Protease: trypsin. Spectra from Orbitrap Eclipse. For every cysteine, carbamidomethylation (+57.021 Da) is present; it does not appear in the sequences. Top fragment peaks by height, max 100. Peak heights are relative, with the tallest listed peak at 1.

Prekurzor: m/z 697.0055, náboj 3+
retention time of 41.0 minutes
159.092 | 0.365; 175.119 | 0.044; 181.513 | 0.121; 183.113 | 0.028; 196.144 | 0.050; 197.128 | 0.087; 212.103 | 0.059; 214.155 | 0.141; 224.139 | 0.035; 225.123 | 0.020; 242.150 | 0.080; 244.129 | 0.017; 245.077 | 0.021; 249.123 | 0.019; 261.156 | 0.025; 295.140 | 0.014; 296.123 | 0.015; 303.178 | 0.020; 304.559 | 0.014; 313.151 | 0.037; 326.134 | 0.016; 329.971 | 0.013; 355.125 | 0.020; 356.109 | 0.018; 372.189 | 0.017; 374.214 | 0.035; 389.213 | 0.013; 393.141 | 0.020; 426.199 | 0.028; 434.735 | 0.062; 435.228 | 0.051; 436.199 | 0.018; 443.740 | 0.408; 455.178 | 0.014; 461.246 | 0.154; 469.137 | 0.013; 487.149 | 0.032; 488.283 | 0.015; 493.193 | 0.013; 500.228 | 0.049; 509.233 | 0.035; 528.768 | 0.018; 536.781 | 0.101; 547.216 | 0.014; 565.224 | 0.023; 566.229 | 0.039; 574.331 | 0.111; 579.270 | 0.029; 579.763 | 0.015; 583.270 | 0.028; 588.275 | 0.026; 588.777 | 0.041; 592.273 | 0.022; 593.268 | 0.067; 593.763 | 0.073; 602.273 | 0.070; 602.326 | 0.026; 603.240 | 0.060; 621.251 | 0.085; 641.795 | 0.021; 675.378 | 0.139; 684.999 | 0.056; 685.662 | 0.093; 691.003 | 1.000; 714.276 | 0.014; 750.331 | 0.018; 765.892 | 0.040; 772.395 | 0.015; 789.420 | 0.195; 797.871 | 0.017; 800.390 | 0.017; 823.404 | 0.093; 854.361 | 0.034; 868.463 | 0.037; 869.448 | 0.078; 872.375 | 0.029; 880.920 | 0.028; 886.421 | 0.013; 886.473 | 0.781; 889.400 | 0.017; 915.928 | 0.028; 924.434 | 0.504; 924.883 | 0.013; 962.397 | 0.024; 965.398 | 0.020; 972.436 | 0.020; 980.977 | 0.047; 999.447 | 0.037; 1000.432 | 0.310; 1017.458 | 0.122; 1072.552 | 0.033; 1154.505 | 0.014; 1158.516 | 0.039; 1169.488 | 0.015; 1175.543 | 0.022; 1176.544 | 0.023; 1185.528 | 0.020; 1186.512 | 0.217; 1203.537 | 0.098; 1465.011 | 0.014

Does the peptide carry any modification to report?
No, none.

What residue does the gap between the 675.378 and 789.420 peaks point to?
Difference 114.042, in line with asparagine (N) (residue mass 114.043).

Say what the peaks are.
y1 175.12
y2 303.18
y3 374.21
y4 461.25
y5 574.33
y6 675.38
y7 789.42
y8 886.47
y8 2+ 443.74
y9 1072.55
y9 2+ 536.78
y13 2+ 765.89
y14 2+ 823.40
y15 2+ 880.92
y16 2+ 924.43
y17 2+ 980.98
b2 242.15
b8 889.40
b9 1017.46
b9 2+ 509.23
b10 1203.54
b10 2+ 602.27
y7-NH3 772.40
y8-H2O 868.46
y8-NH3 869.45
y8-H2O 2+ 434.74
y8-NH3 2+ 435.23
y16-NH3 2+ 915.93
b2-H2O 224.14
b2-NH3 225.12
b4-H2O 426.20
b8-NH3 872.38
b8-H2O 2+ 436.20
b9-H2O 999.45
b9-NH3 1000.43
b9-H2O 2+ 500.23
b10-H2O 1185.53
b10-NH3 1186.51
b10-H2O 2+ 593.27
b10-NH3 2+ 593.76
b11-H2O 2+ 641.80
a2 214.16
a10 1175.54
precursor-H2O 3+ 691.00
int. PN 212.10
int. PNT-H2O 295.14
int. PNT 313.15
imm(W) 159.09
a10 M+1 1176.54

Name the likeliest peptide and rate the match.
QLSDDRSSQWPNTLSAQR (0.99)

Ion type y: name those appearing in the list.
y1, y2, y3, y4, y5, y6, y7, y8, y9, y13, y14, y15, y16 and y17.

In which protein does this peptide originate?
Trichohyalin-plectin-homology domain-containing protein (CHLRE_02g078550v5, A0A2K3E0E3), residues 36 to 53.